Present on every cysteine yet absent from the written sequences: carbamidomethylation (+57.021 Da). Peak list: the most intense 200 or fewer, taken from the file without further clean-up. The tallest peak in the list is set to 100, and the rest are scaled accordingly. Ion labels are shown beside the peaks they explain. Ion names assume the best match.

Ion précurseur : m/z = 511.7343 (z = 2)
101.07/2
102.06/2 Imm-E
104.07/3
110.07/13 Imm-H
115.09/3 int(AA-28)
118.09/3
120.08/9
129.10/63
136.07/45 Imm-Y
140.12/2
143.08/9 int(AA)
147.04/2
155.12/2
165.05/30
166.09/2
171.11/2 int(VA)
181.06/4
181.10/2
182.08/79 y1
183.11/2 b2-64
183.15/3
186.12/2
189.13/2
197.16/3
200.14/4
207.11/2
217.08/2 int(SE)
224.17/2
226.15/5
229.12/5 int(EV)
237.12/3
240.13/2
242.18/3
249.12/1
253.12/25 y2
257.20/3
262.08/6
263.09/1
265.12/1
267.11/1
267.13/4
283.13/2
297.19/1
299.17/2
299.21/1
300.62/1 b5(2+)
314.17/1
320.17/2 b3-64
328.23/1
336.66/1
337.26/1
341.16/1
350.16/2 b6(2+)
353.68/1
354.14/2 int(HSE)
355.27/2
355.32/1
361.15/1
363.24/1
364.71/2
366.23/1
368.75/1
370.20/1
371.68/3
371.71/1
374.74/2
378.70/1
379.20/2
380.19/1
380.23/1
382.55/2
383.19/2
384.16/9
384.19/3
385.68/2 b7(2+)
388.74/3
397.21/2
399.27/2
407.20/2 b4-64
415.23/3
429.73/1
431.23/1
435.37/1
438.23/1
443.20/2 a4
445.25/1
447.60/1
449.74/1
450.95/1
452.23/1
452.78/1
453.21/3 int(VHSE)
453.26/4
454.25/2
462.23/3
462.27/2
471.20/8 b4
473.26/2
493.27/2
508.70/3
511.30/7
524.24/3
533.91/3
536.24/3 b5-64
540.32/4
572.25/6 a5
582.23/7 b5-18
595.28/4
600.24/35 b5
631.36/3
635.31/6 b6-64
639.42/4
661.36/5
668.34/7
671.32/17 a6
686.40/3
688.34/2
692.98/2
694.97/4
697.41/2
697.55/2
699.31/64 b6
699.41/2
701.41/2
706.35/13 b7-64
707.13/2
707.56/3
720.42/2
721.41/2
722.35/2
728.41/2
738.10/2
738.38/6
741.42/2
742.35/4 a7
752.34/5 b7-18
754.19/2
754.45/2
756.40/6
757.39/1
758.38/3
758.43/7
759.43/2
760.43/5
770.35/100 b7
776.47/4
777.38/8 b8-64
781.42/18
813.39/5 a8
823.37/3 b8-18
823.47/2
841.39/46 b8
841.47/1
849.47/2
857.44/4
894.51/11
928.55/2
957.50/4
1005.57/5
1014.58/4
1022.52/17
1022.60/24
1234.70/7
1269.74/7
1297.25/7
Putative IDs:
#1 M[Oxidation]VHSEVAAY (near certain, 99%)
Modifications: oxidation on M1 | Theoretical neutral mass: 1021.4539 Da | Precursor mass error: +0.2 ppm | From protein: TOX high mobility group box family member 2 (TOX2, Q96NM4) | Location: 150-158

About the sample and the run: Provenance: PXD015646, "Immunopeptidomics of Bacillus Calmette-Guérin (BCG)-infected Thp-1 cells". The peptides were measured without protease digestion. The instrument used was Orbitrap Fusion Lumos.